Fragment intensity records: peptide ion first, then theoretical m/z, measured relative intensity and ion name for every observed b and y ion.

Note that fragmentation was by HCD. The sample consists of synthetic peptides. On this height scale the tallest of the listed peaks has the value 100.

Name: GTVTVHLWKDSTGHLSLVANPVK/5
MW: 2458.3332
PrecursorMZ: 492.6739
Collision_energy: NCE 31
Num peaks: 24
147.113 61 y1
159.076 51 b2
172.121 23 y3^2
246.181 17 y2
343.234 100 y3
457.277 27 y4
528.314 61 y5
569.306 11 b10^2
573.965 23 b16^3
612.822 11 b11^2
627.382 28 y6
668.034 22 y18^3
668.362 28 b19^3
701.057 10 y19^3
719.388 16 y14^2
734.739 10 y20^3
740.466 22 y7
760.386 20 b14^2
783.436 11 y15^2
827.499 46 y8
860.444 12 b16^2
876.476 11 y16^2
940.583 11 y9
966.521 13 b18^2

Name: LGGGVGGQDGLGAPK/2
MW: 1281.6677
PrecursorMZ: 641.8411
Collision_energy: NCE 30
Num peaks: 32
147.113 7 y1
171.113 9 b2
228.134 7 b3
244.166 49 y2
285.156 25 b4
315.203 6 y3
372.224 15 y4
384.224 13 b5
393.211 1 y8^2
441.246 2 b6
450.233 2 y10^2
485.308 3 y5
498.267 1 b7
499.767 4 y11^2
528.278 3 y12^2
542.330 12 y6
556.788 4 y13^2
585.299 6 y14^2
626.326 1 b8
657.357 11 y7
741.353 2 b9
785.415 6 y8
798.374 2 b10
842.437 20 y9
899.458 100 y10
911.458 2 b11
968.480 1 b12
998.527 8 y11
1039.517 3 b13
1055.548 4 y12
1112.569 5 y13
1169.591 9 y14

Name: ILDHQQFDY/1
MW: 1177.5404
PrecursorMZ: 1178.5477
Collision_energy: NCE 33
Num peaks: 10
342.202 4 b3
479.261 56 b4
607.320 100 b5
700.294 7 y5
735.378 56 b6
837.353 22 y6
882.447 19 b7
952.380 13 y7
997.474 39 b8
1065.464 4 y8

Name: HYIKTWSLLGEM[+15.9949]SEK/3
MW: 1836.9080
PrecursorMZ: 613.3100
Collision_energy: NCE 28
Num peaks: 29
147.113 24 y1
301.130 30 b2
363.187 5 y3
405.189 9 y7^2
414.214 14 b3
415.221 24 b6^2
458.737 13 b7^2
510.223 10 y4
515.279 20 b8^2
542.309 10 b4
571.821 17 b9^2
598.287 5 y10^2
600.332 4 b10^2
639.265 10 y5
643.356 5 b5
664.854 5 b11^2
696.287 100 y6
712.858 6 y12^2
738.371 5 b12^2
769.400 18 y13^2
781.887 6 b13^2
809.371 65 y7
829.436 6 b6
846.409 6 b14^2
850.932 20 y14^2
916.468 5 b7
922.455 22 y8
1009.487 27 y9
1296.614 4 y11

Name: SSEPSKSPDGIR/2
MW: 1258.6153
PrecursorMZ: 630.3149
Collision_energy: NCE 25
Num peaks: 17
175.071 3 b2
175.119 4 y1
304.114 3 b3
345.224 26 y3
386.719 2 y7^2
478.762 100 y9^2
543.283 11 y10^2
557.304 10 y5
586.799 5 y11^2
616.294 2 b6
644.336 20 y6
703.326 5 b7
772.431 4 y7
859.463 3 y8
915.405 21 b9
956.516 26 y9
1085.511 1 b11